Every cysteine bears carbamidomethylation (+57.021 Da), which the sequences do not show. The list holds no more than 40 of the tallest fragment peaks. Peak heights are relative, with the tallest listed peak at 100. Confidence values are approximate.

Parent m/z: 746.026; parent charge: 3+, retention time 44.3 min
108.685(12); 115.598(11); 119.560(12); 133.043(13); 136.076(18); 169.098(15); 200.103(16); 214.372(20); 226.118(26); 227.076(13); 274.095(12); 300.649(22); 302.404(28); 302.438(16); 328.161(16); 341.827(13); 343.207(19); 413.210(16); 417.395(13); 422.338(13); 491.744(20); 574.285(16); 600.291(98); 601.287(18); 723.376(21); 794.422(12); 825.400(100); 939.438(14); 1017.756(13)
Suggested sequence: AGAQQPAVALETCNPQPCPAR (confidence 90%)
Modifications: only the fixed ones | Monoisotopic mass: 2235.0525 Da | Share of listed intensity explained: 61% | Cleavages seen: 8 of 20 | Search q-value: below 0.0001 | From protein: A disintegrin and metalloproteinase with thrombospondin motifs 13 (ADAMTS13, Q76LX8) | Protein's organism: Homo sapiens
Assignments: y3 343.207; y5 600.291; y5²⁺ 300.649; y7 825.400; y7²⁺ 413.210; y8 939.438; b3 200.103; b4 328.161; b8 723.376; b9 794.422; internal PA 169.098; internal QP 226.118; imm. C(cam) 133.043

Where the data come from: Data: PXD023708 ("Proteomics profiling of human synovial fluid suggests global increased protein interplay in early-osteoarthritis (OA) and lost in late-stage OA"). Species: Homo sapiens. The study profiles the synovial fluid proteome of patients with late-stage knee osteoarthritis (arthroplasty), early knee osteoarthritis (arthroscopy for degenerative meniscal tear) and deceased controls without knee osteoarthritis. It examines differential expression and protein co-expression across the groups. Samples were measured mainly by data-independent acquisition, with some data-dependent runs. The proteins were cleaved with trypsin. Acquired on Q Exactive HF-X with HCD.